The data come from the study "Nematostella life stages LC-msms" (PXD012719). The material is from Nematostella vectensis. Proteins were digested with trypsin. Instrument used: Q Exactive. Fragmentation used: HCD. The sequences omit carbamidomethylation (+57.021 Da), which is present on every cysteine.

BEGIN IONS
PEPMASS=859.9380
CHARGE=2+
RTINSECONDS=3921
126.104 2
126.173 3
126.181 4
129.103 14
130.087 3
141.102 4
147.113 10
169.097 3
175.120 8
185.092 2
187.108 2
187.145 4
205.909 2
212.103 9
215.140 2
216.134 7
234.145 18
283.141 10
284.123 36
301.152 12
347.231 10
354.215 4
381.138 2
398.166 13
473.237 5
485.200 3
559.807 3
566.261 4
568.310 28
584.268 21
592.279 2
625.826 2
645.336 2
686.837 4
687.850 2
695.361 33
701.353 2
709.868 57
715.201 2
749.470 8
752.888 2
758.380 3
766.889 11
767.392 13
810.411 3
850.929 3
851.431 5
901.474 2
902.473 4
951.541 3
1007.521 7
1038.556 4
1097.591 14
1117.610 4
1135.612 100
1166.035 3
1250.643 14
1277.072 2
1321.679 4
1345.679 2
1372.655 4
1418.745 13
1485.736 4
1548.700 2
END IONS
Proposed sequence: VSNPADPSSDRFVLSK 99%
Modified residues: none
Chemical formula: C74H119N21O26
Calculated mass: 1717.8635 Da
Explained intensity: 79%
Cleavages seen: 12 of 15
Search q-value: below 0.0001
Neutral mass: 1717.861 Da
Residues the ladder does not order: S9-D10, R11-V13
Annotated peaks: y1 (147.113); y2 (234.145); y3 (347.231); y6 (749.470); y8 (951.541); y9 (1038.556); y10 (1135.612); y10^2 (568.310); y11 (1250.643); y11^2 (625.826); y12 (1321.679); y13 (1418.745); y13^2 (709.868); y14^2 (766.889); y15^2 (810.411); b2 (187.108); b3 (301.152); b6 (584.268); b13 (1372.655); b13^2 (686.837); b14 (1485.736); y1-H2O (129.103); y1-NH3 (130.087); y2-H2O (216.134); y10-H2O (1117.610); y13-NH3^2 (701.353); y14-NH3^2 (758.380); b2-H2O (169.097); b3-H2O (283.141); b3-NH3 (284.123); b6-H2O (566.261); parent-H2O^2 (850.929); parent-NH3^2 (851.431); int(PS) (185.092); int(NP) (212.103); int(NPAD) (398.166); y14^2 M+1 (767.392)